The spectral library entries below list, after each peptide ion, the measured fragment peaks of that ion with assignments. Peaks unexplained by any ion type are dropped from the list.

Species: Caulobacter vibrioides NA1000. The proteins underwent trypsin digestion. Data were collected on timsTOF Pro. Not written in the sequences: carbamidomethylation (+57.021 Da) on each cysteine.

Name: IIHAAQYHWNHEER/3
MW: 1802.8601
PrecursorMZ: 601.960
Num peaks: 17
199.180 2 a2
304.158 3 y2
364.235 12 b3
435.699 3 y6++
570.267 10 y4
641.276 2 y9-NH3++
684.307 12 y5
780.829 2 y12-NH3++
789.355 9 y12++
797.440 2 b7
870.380 5 y6
990.423 2 y7-NH3
1440.634 22 y11
1559.668 12 y12-H2O
1577.702 100 y12
1690.786 13 y13
1803.874 37 prec
Probability correct: 0.99